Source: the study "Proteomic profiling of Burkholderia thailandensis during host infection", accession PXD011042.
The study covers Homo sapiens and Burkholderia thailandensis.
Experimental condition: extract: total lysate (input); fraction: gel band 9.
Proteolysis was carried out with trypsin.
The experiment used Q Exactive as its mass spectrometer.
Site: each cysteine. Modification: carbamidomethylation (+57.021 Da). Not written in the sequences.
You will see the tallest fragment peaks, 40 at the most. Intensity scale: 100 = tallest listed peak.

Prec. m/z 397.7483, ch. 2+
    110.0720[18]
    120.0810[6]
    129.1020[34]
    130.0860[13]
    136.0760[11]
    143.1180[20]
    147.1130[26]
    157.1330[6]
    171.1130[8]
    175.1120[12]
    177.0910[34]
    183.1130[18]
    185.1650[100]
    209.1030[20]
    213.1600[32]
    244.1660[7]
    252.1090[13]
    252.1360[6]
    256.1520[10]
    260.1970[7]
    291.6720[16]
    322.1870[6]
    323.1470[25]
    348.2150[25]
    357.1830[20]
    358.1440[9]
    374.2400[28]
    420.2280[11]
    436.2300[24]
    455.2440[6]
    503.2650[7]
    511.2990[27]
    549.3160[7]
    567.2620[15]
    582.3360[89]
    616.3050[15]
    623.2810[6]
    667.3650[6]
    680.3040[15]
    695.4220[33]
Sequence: VLAHNLK
P(correct): 0.99
PTMs: none
Formula: C36H63N11O9
Precursor error: +1.3 ppm
Matched intensity: 69%
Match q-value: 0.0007
Source protein: AsnC family protein (C7S16_2725, A0AAW9D1W9)
Protein positions: 113-119
Protein's organism: Burkholderia thailandensis
Residues the ladder does not order: none
Peak identities:
y1: 147.1130
y2: 260.1970
y3: 374.2400
y4: 511.2990
y4^2: 256.1520
y5: 582.3360
y5^2: 291.6720
y6: 695.4220
y6^2: 348.2150
b2: 213.1600
y1-H2O: 129.1020
y1-NH3: 130.0860
a2: 185.1650
int(AH): 209.1030
int(HN): 252.1090
int(LAH): 322.1870
int(AHN): 323.1470
int(LAHN): 436.2300
imm H: 110.0720